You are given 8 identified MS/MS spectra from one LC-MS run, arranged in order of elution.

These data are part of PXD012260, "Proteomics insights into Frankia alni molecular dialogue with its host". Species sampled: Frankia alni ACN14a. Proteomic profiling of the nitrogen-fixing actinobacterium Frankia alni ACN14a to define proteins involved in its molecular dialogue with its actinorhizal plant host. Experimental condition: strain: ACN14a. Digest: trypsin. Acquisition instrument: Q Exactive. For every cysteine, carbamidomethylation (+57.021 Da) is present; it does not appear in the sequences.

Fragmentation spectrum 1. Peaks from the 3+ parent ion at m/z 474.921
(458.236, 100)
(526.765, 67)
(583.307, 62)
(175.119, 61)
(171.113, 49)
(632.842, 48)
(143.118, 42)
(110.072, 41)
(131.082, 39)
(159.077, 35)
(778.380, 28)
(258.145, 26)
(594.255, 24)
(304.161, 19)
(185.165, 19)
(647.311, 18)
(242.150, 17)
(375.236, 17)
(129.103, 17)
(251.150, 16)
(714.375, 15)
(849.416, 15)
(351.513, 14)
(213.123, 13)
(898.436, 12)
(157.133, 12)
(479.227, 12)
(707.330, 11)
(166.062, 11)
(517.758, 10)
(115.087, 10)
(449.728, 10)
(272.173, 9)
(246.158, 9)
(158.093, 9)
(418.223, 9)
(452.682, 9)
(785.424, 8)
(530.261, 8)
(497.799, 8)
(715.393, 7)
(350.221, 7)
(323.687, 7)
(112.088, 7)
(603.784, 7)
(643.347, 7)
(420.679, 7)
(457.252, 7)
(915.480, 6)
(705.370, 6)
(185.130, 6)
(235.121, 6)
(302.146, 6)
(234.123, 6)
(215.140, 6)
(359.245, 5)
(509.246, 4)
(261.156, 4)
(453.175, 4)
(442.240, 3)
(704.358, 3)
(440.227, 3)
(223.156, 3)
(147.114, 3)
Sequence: SAVIHPGDRDLSR
Confidence: 99%
PTMs: none; Share of listed intensity explained: 62%; Bond coverage: 7 of 12; Precursor neutral mass: 1421.741 Da
Marked peaks: [(110.072, "imm. H"), (112.088, "imm. R-NH3"), (131.082, "a2"), (143.118, "internal-AV-CO"), (158.093, "y1-NH3"), (159.077, "b2"), (171.113, "internal-AV"), (175.119, "y1"), (223.156, "internal-IH-CO"), (235.121, "internal-HP"), (251.150, "internal-IH"), (258.145, "b3"), (323.687, "y5++"), (350.221, "internal-VIH"), (375.236, "y3"), (449.728, "y8-NH3++"), (458.236, "y8++"), (517.758, "y9-H2O++"), (526.765, "y9++"), (583.307, "y10++"), (632.842, "y11++"), (898.436, "y8-NH3")]

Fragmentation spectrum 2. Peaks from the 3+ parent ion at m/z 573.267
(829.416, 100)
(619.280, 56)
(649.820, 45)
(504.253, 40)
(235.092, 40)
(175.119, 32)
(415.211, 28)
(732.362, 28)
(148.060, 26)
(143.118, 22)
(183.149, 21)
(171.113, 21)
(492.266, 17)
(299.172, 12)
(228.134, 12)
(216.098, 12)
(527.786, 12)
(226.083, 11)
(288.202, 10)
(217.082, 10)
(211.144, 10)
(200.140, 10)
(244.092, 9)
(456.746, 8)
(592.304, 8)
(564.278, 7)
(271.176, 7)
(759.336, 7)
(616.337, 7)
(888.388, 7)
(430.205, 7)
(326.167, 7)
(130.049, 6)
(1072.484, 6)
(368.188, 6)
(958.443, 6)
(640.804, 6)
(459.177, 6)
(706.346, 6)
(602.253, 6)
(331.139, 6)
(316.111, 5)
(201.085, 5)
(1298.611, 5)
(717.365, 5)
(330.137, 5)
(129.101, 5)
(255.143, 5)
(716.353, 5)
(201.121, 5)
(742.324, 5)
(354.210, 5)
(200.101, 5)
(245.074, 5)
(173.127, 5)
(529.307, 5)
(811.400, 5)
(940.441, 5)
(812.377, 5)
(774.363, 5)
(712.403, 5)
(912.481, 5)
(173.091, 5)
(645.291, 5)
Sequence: VAGAMSQNEPLDSNQR via the M+1 peak
Confidence: 85%
PTMs: none; Share of listed intensity explained: 57%; Bond coverage: 8 of 15; Precursor neutral mass: 1716.779 Da (M+1 peak)
Marked peaks: [(143.118, "a2"), (171.113, "b2"), (175.119, "y1"), (183.149, "internal-PL-CO"), (200.101, "internal-AGA"), (200.140, "a3"), (211.144, "internal-PL"), (216.098, "internal-SQ"), (226.083, "internal-NE-H2O"), (228.134, "b3"), (244.092, "internal-NE"), (271.176, "a4"), (299.172, "b4"), (415.211, "y7++"), (504.253, "y4"), (602.253, "y5-NH3"), (619.280, "y5"), (732.362, "y6"), (742.324, "b8-NH3"), (811.400, "y7-H2O"), (829.416, "y7"), (888.388, "b9"), (940.441, "y8-H2O")]

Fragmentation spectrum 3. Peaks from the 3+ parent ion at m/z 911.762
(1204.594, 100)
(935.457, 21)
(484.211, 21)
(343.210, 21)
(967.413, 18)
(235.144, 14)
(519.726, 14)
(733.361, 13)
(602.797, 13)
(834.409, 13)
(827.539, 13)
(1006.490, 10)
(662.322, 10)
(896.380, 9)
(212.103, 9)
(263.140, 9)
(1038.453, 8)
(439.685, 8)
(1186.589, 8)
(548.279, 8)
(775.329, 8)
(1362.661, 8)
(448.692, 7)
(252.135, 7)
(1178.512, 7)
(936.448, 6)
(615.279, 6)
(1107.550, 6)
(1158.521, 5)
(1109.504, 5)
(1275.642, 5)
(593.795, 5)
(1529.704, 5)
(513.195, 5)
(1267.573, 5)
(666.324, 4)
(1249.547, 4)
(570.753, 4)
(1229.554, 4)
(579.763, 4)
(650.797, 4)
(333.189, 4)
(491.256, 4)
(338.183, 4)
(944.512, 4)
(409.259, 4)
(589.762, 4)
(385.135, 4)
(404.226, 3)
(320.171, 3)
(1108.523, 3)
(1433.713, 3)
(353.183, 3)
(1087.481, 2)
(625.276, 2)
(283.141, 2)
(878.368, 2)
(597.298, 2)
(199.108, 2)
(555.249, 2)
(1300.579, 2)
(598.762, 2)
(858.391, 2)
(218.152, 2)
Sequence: YVPN[Deamidated]GDQPGGTAAAASAPTATTANGSATGR
Confidence: 90%
PTMs: deamidation on N4; Share of listed intensity explained: 59%; Bond coverage: 19 of 29; Precursor neutral mass: 2732.264 Da
Marked peaks: [(199.108, "internal-PT"), (212.103, "internal-PGG"), (235.144, "a2"), (263.140, "b2"), (283.141, "internal-QPG"), (333.189, "y3"), (385.135, "internal-PN[Deamidated]GD"), (404.226, "y4"), (491.256, "y5"), (513.195, "internal-PN[Deamidated]GDQ"), (548.279, "y6"), (593.795, "y13-H2O++"), (602.797, "y13++"), (662.322, "y7"), (733.361, "y8"), (775.329, "b7"), (834.409, "y9"), (935.457, "y10"), (1006.490, "y11"), (1087.481, "b11"), (1107.550, "y12"), (1158.521, "b12"), (1186.589, "y13-H2O"), (1204.594, "y13"), (1229.554, "b13"), (1275.642, "y14"), (1300.579, "b14"), (1362.661, "y15"), (1433.713, "y16"), (1529.704, "b17")]

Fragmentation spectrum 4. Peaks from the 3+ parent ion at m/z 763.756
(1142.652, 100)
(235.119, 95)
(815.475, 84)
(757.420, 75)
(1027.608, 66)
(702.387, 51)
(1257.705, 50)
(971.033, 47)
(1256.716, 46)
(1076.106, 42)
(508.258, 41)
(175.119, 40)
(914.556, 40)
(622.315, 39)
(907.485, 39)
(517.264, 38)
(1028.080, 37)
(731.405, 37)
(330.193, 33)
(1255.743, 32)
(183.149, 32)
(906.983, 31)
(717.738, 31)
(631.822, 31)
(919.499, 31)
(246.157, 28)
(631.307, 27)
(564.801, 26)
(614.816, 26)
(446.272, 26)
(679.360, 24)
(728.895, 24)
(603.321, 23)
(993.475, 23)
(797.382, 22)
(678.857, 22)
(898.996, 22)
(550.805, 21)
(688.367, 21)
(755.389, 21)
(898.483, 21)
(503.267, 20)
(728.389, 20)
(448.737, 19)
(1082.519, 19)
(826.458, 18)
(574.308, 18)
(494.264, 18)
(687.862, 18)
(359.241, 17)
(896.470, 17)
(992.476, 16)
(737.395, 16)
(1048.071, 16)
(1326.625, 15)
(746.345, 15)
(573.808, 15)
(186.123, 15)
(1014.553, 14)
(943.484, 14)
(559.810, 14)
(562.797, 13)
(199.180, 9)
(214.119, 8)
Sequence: HPIKGSFEHIDLVLVNRGEK via the M+1 peak
Confidence: 99%
PTMs: none; Share of listed intensity explained: 56%; Bond coverage: 11 of 19; Precursor neutral mass: 2288.246 Da (M+1 peak)
Marked peaks: [(186.123, "internal-KG"), (214.119, "internal-VN"), (235.119, "b2"), (330.193, "b3-H2O"), (448.737, "b8++"), (508.258, "b9-H2O++"), (517.264, "b9++"), (564.801, "b10-H2O++"), (573.808, "b10++"), (574.308, "b10++ iso1"), (603.321, "y5"), (622.315, "b11-H2O++"), (678.857, "b12-H2O++"), (679.360, "b12-H2O++ iso1"), (687.862, "b12++"), (688.367, "b12++ iso1"), (702.387, "y6"), (717.738, "y19+++"), (728.389, "b13-H2O++"), (728.895, "b13-H2O++ iso1"), (737.395, "b13++"), (757.420, "parent-H2O+++"), (815.475, "y7"), (896.470, "b8"), (898.483, "y16-NH3++"), (906.983, "y16++"), (907.485, "y16++ iso1"), (971.033, "y17++"), (1076.106, "y19++"), (1142.652, "y10"), (1255.743, "y11")]

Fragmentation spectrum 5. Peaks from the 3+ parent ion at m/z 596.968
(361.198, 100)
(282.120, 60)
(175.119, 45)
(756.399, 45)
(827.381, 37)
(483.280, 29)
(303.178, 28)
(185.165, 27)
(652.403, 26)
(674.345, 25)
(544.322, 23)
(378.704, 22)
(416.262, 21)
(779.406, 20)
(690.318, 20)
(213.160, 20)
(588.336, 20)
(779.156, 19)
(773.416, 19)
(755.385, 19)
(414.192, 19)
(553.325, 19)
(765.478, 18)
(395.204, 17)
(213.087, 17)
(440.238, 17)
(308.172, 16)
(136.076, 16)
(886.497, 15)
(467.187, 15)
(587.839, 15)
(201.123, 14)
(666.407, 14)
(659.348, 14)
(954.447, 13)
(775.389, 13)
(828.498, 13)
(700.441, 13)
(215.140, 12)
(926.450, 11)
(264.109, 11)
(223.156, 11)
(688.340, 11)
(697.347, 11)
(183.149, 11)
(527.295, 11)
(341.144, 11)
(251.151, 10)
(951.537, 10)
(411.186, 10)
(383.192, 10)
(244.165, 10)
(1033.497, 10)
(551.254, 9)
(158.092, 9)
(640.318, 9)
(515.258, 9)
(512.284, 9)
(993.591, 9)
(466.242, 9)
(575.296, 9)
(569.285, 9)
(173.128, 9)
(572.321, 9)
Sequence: SGHIAEGPLVHDVDWR via the M+1 peak
Confidence: 99%
PTMs: none; Share of listed intensity explained: 35%; Bond coverage: 9 of 15; Precursor neutral mass: 1787.882 Da (M+1 peak)
Marked peaks: [(158.092, "y1-NH3"), (175.119, "y1"), (264.109, "b3-H2O"), (282.120, "b3"), (308.172, "internal-GHI"), (361.198, "y2"), (395.204, "b4"), (414.192, "y6++"), (466.242, "b5"), (467.187, "internal-HDVD"), (575.296, "y4"), (688.340, "y12-H2O++"), (690.318, "y5"), (697.347, "y12++"), (827.381, "y6"), (926.450, "y7")]

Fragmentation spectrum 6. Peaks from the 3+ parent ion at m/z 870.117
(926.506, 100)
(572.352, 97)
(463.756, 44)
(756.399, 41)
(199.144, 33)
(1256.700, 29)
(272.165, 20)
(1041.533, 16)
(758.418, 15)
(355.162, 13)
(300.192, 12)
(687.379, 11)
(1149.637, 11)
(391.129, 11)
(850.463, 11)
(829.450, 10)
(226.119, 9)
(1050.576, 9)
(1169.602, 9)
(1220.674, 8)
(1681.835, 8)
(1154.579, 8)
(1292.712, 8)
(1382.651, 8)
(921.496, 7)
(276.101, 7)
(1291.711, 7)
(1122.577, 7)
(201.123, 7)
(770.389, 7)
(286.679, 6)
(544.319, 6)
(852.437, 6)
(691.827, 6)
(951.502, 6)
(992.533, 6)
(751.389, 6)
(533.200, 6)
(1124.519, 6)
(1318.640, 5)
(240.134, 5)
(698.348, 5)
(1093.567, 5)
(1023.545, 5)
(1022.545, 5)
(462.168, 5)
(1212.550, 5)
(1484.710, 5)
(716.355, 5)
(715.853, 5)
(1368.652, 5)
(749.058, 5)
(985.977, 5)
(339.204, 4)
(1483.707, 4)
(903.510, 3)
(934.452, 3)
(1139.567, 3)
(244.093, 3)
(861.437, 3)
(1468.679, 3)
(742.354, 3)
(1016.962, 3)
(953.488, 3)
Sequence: VVTPQIHQFVAAM[Oxidation]QDPAADPATKR via the M+1 peak
Confidence: 99%
PTMs: oxidation on M13; Share of listed intensity explained: 67%; Bond coverage: 14 of 23; Precursor neutral mass: 2607.329 Da (M+1 peak)
Marked peaks: [(199.144, "b2"), (201.123, "internal-VT"), (226.119, "internal-PQ"), (240.134, "internal-PAA"), (244.093, "internal-QD"), (276.101, "internal-M[Oxidation]Q"), (286.679, "y5++"), (300.192, "b3"), (339.204, "internal-PQI"), (355.162, "internal-DPAA"), (391.129, "internal-M[Oxidation]QD"), (462.168, "internal-AM[Oxidation]QD"), (463.756, "y9++"), (572.352, "y5"), (687.379, "y6"), (751.389, "internal-PQIHQF"), (758.418, "y7"), (770.389, "y15-H2O++"), (829.450, "y8"), (903.510, "b8"), (926.506, "y9"), (1041.533, "y10"), (1050.576, "b9"), (1122.577, "y21-CH4SO++"), (1149.637, "b10"), (1154.579, "y21++"), (1169.602, "y11"), (1220.674, "b11"), (1291.711, "b12"), (1292.712, "b12 iso1"), (1681.835, "b15")]

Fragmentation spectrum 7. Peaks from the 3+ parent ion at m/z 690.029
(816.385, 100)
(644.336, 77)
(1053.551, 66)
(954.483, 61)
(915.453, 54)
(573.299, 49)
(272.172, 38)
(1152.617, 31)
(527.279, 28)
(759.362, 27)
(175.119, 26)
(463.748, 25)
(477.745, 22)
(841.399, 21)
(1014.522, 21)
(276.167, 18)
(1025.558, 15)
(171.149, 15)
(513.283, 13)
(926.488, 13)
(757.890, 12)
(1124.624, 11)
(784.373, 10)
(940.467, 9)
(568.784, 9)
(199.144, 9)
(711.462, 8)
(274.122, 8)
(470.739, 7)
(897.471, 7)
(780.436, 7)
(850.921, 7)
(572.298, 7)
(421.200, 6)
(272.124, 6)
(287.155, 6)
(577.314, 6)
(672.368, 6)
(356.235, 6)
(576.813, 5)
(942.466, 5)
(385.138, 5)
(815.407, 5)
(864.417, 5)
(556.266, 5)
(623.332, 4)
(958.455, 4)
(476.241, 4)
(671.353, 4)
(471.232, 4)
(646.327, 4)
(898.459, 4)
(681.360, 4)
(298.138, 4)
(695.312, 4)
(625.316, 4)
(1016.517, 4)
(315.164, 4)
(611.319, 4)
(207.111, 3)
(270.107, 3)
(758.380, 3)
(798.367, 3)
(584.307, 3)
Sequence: LCAARPDGIVVVGDAPAETR via the M+1 peak
Confidence: 99%
PTMs: only the fixed ones; Share of listed intensity explained: 76%; Bond coverage: 13 of 19; Precursor neutral mass: 2067.065 Da (M+1 peak)
Marked peaks: [(171.149, "internal-VV-CO"), (175.119, "y1"), (199.144, "internal-VV"), (270.107, "internal-PDG"), (272.124, "internal-VGD"), (274.122, "b2"), (276.167, "y2"), (287.155, "y5++"), (298.138, "internal-PAE"), (421.200, "b8++"), (477.745, "b9++"), (527.279, "b10++"), (572.298, "b5"), (573.299, "y5"), (576.813, "b11++"), (577.314, "b11++ iso1"), (644.336, "y6"), (759.362, "y7"), (784.373, "b7"), (798.367, "y8-H2O"), (816.385, "y8"), (841.399, "b8"), (897.471, "y18++"), (915.453, "y9"), (926.488, "a9"), (954.483, "b9"), (1014.522, "y10"), (1025.558, "a10"), (1053.551, "b10"), (1124.624, "a11"), (1152.617, "b11")]

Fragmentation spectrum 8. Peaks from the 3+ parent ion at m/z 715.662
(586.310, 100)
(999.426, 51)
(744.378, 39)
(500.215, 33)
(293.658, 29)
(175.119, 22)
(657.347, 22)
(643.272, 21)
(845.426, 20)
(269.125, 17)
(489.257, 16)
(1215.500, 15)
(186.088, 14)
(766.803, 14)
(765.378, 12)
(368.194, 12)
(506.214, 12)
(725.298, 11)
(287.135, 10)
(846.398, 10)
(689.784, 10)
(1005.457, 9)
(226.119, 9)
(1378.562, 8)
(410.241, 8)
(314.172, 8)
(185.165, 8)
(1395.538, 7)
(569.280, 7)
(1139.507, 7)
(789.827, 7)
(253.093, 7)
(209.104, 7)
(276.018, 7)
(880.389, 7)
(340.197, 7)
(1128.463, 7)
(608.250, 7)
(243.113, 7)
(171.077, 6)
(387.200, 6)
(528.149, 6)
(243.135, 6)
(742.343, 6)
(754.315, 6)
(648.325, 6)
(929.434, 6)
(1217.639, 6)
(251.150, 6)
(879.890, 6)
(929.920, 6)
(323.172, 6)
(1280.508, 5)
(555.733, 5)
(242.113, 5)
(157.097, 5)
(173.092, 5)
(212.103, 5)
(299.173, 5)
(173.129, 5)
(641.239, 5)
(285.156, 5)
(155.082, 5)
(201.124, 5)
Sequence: GGATVLLHDCDCTSAPGAWR via the M+1 peak
Confidence: 99%
PTMs: only the fixed ones; Share of listed intensity explained: 54%; Bond coverage: 13 of 19; Precursor neutral mass: 2143.964 Da (M+1 peak)
Marked peaks: [(155.082, "internal-PG"), (173.092, "internal-AT"), (173.129, "internal-TV-CO"), (175.119, "y1"), (186.088, "b3"), (201.124, "internal-TV"), (226.119, "internal-APG"), (251.150, "internal-LH"), (253.093, "internal-HD"), (269.125, "b4-H2O"), (287.135, "b4"), (293.658, "y5++"), (368.194, "b5-H2O"), (489.257, "y4"), (528.149, "internal-HDCD"), (569.280, "y5-NH3"), (586.310, "y5"), (657.347, "y6"), (744.378, "y7"), (766.803, "y13++"), (845.426, "y8"), (879.890, "y15++"), (880.389, "y15++ iso1"), (1005.457, "y9"), (1139.507, "b11"), (1280.508, "y11"), (1395.538, "y12")]